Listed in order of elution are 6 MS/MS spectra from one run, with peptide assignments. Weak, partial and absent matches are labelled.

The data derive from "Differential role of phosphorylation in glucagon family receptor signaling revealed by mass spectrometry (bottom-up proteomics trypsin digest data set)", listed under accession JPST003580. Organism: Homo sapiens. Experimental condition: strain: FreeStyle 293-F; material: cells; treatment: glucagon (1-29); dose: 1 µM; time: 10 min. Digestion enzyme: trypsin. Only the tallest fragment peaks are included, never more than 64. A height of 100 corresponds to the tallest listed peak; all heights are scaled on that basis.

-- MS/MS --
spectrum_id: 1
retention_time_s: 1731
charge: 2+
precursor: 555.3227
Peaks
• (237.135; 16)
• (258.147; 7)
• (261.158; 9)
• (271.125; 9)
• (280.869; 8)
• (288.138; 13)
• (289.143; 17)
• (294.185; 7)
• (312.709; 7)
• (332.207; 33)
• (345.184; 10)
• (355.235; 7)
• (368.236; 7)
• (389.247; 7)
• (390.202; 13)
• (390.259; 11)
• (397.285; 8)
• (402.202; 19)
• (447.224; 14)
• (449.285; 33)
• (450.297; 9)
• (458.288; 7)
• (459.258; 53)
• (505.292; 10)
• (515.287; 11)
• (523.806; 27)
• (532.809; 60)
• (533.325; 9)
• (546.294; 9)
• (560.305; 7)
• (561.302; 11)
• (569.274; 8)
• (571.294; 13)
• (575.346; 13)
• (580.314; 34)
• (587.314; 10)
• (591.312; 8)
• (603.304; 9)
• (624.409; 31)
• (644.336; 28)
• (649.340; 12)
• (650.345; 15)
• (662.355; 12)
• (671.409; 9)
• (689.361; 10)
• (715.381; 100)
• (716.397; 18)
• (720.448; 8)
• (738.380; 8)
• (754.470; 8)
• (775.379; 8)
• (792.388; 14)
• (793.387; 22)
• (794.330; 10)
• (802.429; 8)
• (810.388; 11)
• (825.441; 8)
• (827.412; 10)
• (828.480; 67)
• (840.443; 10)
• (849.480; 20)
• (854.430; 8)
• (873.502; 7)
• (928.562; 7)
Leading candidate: not identified

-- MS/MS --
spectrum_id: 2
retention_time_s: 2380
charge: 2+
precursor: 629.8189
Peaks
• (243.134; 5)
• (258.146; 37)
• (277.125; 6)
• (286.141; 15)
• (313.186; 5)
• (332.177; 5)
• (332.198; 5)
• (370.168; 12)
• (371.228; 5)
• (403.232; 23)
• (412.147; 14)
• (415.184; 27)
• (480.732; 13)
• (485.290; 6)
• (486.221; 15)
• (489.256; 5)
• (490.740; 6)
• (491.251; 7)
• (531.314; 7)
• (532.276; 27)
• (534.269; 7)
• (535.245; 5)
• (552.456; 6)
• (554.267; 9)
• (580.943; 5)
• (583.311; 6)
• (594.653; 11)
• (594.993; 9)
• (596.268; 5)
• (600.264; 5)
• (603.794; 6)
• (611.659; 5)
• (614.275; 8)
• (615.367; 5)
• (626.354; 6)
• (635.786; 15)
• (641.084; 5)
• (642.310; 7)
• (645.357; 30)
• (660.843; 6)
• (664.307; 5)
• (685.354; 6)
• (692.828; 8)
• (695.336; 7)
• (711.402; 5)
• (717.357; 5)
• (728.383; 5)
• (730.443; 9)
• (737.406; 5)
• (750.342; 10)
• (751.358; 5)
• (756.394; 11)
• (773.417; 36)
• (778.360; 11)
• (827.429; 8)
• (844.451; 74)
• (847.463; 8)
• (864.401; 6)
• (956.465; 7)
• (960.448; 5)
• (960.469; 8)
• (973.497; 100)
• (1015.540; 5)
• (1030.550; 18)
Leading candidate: [Carbamidomethyl]-DLEAQIEAANK - more likely than not
Labelled peaks: 243.134 -> int. LE, 258.146 -> a2, 286.141 -> b2, 313.186 -> int. AQI, 332.198 -> y3, 403.232 -> y4, 415.184 -> b3, 486.221 -> b4, 532.276 -> y5, 596.268 -> b5-H2O, 614.275 -> b5, 645.357 -> y6, 756.394 -> y7-NH3, 773.417 -> y7, 827.429 -> y8-NH3, 844.451 -> y8, 956.465 -> y9-NH3, 973.497 -> y9

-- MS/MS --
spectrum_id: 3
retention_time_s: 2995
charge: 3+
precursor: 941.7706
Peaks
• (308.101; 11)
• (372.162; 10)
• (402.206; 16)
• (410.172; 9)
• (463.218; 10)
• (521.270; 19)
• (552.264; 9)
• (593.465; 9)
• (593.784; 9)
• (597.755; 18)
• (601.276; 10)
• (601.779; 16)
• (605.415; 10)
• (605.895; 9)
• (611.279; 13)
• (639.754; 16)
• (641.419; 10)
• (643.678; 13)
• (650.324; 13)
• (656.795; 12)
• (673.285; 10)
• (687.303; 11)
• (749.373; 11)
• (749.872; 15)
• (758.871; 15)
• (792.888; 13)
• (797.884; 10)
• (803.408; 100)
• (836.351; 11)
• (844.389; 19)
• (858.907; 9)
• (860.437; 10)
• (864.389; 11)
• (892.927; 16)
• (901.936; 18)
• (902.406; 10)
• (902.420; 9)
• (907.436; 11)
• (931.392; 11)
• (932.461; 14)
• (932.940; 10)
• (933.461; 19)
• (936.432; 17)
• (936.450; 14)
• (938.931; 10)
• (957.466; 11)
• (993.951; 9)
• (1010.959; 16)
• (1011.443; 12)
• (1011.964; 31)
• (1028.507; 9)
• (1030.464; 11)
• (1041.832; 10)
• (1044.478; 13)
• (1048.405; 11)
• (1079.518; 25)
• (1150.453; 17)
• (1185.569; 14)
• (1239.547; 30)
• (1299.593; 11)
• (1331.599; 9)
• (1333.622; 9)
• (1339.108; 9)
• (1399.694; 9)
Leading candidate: AYHEQLSVAE[Carbamidomethyl]ITNAC[Carbamidomethyl]FEPANQM[Oxidation]VK - less likely or AYH[Carbamidomethyl]EQLSVAEITNAC[Carbamidomethyl]FEPANQM[Oxidation]VK - less likely or AYHE[Carbamidomethyl]QLSVAEITNAC[Carbamidomethyl]FEPANQM[Oxidation]VK - less likely or [Carbamidomethyl]-AYHEQLSVAEITNAC[Carbamidomethyl]FEPANQM[Oxidation]VK - less likely
Labelled peaks under the best match: 372.162 -> b3, 402.206 -> y7 2+, 521.270 -> y4, 611.279 -> y10-H2O 2+, 792.888 -> b14 2+, 803.408 -> y7, 864.389 -> b15-NH3 2+, 932.461 -> y8, 1010.959 -> b17 2+, 1079.518 -> y9, 1185.569 -> b10, 1239.547 -> y10, 1339.108 -> b23 2+, 1399.694 -> b12

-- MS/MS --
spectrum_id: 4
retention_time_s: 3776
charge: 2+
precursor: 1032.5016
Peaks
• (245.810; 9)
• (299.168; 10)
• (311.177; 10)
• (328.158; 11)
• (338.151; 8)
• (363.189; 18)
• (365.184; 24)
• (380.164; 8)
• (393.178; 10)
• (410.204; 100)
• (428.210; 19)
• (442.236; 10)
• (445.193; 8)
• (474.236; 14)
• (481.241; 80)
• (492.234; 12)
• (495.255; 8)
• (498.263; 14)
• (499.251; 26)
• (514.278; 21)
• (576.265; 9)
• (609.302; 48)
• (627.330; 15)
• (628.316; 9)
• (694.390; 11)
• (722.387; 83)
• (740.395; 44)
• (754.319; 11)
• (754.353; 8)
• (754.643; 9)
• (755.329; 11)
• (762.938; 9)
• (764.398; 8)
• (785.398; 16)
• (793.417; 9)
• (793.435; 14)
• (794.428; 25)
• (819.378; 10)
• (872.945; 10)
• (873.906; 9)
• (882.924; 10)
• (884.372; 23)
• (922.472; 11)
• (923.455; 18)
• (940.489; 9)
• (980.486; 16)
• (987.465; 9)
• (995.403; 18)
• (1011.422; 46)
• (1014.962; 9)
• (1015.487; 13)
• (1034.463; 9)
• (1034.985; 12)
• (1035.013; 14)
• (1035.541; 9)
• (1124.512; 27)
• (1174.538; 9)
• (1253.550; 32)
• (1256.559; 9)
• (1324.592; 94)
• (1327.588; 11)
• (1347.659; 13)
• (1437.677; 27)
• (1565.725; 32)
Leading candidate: [Carbamidomethyl]-ELQAQIAELQEDFESEK - about even or E[Carbamidomethyl]LQAQIAELQEDFESEK - less likely
Labelled peaks under the best match: 363.189 -> y3, 410.204 -> b3-H2O, 428.210 -> b3, 481.241 -> b4-H2O, 492.234 -> y4, 499.251 -> b4, 609.302 -> b5-H2O, 722.387 -> b6-H2O, 740.395 -> b6, 754.319 -> y6, 793.417 -> b7-H2O, 873.906 -> y15-H2O 2+, 882.924 -> y15 2+, 922.472 -> b8-H2O, 923.455 -> b8-NH3, 940.489 -> b8, 1011.422 -> y8, 1035.541 -> b9-H2O, 1124.512 -> y9, 1253.550 -> y10, 1324.592 -> y11, 1437.677 -> y12, 1565.725 -> y13

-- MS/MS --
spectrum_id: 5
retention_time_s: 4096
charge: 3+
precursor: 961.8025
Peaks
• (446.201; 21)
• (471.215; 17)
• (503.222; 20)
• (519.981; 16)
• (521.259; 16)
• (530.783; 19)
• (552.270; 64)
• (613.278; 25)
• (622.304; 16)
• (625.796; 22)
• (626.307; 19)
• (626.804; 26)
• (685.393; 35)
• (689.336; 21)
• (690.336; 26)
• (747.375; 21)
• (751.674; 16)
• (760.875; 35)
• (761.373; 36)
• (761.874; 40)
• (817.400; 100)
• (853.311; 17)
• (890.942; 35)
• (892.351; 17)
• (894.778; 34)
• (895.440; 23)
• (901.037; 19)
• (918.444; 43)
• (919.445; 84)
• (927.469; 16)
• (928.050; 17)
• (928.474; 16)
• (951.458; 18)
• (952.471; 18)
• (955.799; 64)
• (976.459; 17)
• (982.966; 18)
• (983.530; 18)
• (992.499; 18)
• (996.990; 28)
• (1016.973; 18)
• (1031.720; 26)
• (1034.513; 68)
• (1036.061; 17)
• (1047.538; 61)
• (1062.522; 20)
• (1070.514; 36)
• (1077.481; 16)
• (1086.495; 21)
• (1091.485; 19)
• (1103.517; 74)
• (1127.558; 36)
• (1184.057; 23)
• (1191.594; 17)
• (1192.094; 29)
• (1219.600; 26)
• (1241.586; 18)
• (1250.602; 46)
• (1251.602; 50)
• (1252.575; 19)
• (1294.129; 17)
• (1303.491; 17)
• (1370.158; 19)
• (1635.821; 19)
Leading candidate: [Carbamidomethyl]-SGPFGQLFRPDNFIFGQTGAGNNWAK - more likely than not
Labelled peaks: 446.201 -> b4, 503.222 -> b5, 552.270 -> y11 2+, 613.278 -> b6-H2O, 625.796 -> y12 2+, 689.336 -> y6, 747.375 -> y14-NH3 2+, 760.875 -> b13 2+, 761.373 -> b13 2+ M+1, 761.874 -> b13 2+ M+2, 817.400 -> y8, 890.942 -> b15 2+, 894.778 -> y24 3+, 918.444 -> y9, 919.445 -> b16 2+, 955.799 -> precursor-H2O 3+, 996.990 -> y18 2+, 1047.538 -> b9, 1062.522 -> b19 2+, 1070.514 -> y19 2+, 1086.495 -> y11-NH3, 1103.517 -> y11, 1127.558 -> b10-NH3, 1219.600 -> y22 2+, 1241.586 -> b11-H2O, 1250.602 -> y12, 1251.602 -> y12 M+1, 1370.158 -> y25 2+

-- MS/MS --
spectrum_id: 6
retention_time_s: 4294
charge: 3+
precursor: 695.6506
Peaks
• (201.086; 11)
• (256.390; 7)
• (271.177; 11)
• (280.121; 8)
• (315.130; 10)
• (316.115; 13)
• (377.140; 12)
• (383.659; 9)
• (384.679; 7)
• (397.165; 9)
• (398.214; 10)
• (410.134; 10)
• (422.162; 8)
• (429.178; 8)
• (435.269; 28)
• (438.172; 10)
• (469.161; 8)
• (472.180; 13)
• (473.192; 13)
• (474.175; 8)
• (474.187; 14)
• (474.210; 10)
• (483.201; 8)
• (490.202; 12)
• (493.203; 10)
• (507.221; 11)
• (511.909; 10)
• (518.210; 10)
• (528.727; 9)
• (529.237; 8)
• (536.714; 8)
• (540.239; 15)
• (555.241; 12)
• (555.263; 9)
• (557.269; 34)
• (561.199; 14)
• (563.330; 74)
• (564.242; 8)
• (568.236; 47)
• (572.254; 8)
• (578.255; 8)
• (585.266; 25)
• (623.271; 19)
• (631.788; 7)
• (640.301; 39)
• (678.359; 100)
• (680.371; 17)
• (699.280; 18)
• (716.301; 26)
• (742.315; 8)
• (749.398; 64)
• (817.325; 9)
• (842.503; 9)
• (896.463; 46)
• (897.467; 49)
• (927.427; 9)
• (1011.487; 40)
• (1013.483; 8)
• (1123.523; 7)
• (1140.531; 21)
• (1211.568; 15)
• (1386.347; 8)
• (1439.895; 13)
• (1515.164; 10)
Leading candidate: [Carbamidomethyl]-GQNDLMGTAEDFADQFLR - about even or GQND[Carbamidomethyl]LMGTAEDFADQFLR - less likely
Labelled peaks under the best match: 201.086 -> int. AE, 271.177 -> y2-NH3, 315.130 -> int. ADQ, 316.115 -> int. AED, 435.269 -> y3, 472.180 -> b4, 557.269 -> a5, 563.330 -> y4, 568.236 -> b5-NH3, 585.266 -> b5, 678.359 -> y5, 699.280 -> b6-NH3, 716.301 -> b6, 749.398 -> y6, 896.463 -> y7, 897.467 -> y7 M+1, 1011.487 -> y8, 1140.531 -> y9, 1211.568 -> y10